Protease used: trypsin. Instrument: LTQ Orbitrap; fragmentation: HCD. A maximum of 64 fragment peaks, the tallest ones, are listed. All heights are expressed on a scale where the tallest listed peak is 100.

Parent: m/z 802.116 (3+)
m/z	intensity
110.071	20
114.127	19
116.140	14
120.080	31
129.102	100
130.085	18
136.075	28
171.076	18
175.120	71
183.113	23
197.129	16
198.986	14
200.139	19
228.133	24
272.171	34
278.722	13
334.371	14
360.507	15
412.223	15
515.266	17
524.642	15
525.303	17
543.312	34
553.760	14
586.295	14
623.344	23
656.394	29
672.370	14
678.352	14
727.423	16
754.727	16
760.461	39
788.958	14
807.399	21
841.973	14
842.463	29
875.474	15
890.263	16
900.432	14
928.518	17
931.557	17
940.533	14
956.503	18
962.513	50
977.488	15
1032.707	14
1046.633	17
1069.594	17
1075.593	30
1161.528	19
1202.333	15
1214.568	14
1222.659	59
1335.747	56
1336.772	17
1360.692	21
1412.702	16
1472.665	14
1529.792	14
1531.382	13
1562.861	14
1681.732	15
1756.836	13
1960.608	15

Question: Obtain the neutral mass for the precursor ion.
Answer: (m/z − 1.00728) × 3 = 2403.326 Da.

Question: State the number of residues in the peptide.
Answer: It has 21 residues.

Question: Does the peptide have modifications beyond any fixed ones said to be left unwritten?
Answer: Yes, the peptide is modified: dimethylation on the N-terminus, dimethylation on K18 and dimethylation on K20.

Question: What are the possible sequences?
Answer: (me2)-QATTIIADNIIFLSDQTK(me2)EK(me2)A, 90%

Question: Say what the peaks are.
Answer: 120.080: imm F; 129.102: a1; 200.139: a2; 228.133: b2; 412.223: b4-H2O; 525.303: b5-H2O; 543.312: b5; 656.394: b6; 727.423: b7; 760.461: y6; 842.463: b8; 875.474: y7; 956.503: b9; 962.513: y8; 1069.594: b10; 1075.593: y9; 1222.659: y10; 1335.747: y11; 1562.861: y13